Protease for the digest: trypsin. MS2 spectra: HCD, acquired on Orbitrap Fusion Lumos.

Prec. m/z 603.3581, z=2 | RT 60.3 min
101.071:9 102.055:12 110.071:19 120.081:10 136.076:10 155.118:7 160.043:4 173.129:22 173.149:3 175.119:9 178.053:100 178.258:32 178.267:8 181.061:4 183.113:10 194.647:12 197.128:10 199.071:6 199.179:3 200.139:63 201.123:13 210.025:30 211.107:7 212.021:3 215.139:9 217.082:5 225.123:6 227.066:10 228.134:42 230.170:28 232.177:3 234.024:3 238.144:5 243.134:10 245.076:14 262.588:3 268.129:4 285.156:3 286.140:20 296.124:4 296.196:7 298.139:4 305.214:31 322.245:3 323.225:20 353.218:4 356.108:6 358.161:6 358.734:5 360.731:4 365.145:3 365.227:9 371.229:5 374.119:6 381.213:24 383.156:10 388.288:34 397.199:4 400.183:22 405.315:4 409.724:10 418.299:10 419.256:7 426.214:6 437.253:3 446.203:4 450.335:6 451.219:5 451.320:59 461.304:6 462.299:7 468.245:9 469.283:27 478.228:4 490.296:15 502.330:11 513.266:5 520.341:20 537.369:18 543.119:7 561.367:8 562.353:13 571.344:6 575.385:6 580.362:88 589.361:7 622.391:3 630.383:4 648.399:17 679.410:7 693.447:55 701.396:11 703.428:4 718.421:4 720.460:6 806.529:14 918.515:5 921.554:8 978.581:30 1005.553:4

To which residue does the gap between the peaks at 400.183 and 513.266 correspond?
The two peaks differ by 113.083; this matches leucine or isoleucine (L/I), residue mass 113.084.

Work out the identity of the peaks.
[(102.055, "immonium E"), (200.139, "a2"), (211.107, "b2-NH3"), (228.134, "b2"), (268.129, "b3-NH3"), (285.156, "b3"), (286.140, "int LGD"), (305.214, "whole tag"), (383.156, "b4-NH3"), (400.183, "b4"), (451.320, "y1"), (513.266, "b5"), (562.353, "y2-H2O"), (580.362, "y2"), (693.447, "y3"), (806.529, "y4"), (921.554, "y5"), (978.581, "y6")]

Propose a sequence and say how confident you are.
NLGDLLEK[TMTpro]
Match confidence: very high

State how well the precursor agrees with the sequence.
With a calculated m/z of 603.3567, the error comes to +2.4 ppm.